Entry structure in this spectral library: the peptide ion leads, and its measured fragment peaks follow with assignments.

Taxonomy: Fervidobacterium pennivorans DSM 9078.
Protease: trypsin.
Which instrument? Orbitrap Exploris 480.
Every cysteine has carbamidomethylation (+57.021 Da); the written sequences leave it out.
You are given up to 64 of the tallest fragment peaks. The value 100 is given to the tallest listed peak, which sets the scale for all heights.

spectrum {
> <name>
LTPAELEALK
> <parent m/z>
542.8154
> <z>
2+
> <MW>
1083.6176
120.0807   38
125.1072   10
129.1021   67 [y1-H2O]
130.0862   18 [y1-NH3]
136.0755   16
141.1021   37 [int(PA-CO)]
142.1224   32
143.1166   9
147.1127   37 [y1]
152.1068   16
157.1332   15
169.0970   34 [int(PA)]
169.1334   22
171.1126   6
173.1283   16
175.1189   15
185.1285   11
185.1644   6
187.1439   71 [a2]
197.1284   7 [b2-H2O]
199.1801   10
201.1230   16
215.1389   40 [b2]
219.1490   7
223.1552   8
226.5414   6
240.1338   7
243.1342   6 [int(EL)]
244.0923   7
251.1497   6
255.1450   6
260.1968   10 [y2]
272.1707   6
298.1391   26 [int(PAE)]
314.1707   8 [int(AEL)]
331.2338   13 [y3]
359.2024   6
411.2247   13 [int(PAEL)]
435.7496   100 [y8^2]
443.2101   6 [int(AELE)]
460.2770   10 [y4]
514.2498   7
522.2637   15
534.8245   6
535.3257   6
540.2665   14 [int(PAELE)]
573.3593   20 [y5]
583.3074   7
586.3324   7
600.3829   7
611.3022   31 [int(PAELEA)]
635.3516   6
636.3517   6
696.3936   6
702.4020   45 [y6]
724.3868   9
750.3795   5
751.3784   6
773.4392   71 [y7]
835.3959   12
870.4939   73 [y8]
873.5278   6
948.4749   6
1036.5112   12
}
Assignment confidence: 99%